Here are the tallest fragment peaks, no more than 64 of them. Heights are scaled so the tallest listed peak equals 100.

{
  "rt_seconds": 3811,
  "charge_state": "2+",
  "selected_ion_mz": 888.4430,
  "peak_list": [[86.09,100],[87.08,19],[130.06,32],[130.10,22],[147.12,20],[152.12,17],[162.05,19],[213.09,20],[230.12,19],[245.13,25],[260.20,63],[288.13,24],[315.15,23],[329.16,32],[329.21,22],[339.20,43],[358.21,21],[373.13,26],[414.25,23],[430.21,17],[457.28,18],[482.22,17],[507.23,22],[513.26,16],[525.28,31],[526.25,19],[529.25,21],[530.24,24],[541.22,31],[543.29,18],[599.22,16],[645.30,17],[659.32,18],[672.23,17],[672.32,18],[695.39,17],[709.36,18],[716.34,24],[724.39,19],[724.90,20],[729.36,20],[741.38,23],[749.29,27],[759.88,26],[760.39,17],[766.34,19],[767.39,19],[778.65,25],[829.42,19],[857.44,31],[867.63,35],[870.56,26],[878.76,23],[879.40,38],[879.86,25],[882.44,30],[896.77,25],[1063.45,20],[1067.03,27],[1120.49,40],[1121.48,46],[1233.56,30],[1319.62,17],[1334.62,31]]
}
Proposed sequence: WAALTLGGGGGSNSDGDIK (0.90)
Modified residues: none; Share of listed intensity explained: 32%; Bond coverage: 7 of 18; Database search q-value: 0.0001; Precursor neutral mass: 1774.871 Da; Order not shown by the fragments: W1-A2, G8-D17, I18-K19
What each peak is:
86.09: imm. L/I
230.12: a2
260.20: y2
329.16: b3
525.28: b5-H2O
529.25: y5-H2O
530.24: y5-NH3
543.29: b5
695.39: b7-H2O
759.88: y17++
1063.45: y12
1120.49: y13
1121.48: y13 iso1
1233.56: y14
1334.62: y15

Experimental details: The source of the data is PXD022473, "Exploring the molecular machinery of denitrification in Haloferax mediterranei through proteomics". Sampled organism(s): Haloferax mediterranei ATCC 33500. Conditions of this sample: strain: R-4 (ATCC 33500); material: membrane fraction (detergent micelles); genotype: wild type; treatment: anaerobic with 50 mM nitrate (denitrifying); time: 6 days anaerobic incubation; medium: 20% salt water with 0.5% yeast extract; extract: Triton X-100 solubilised membrane proteins; method: reversed-phase peptide LC, positive ESI QTOF, Auto MS/MS. Peptides were generated by digestion with trypsin. Frag. method: CID.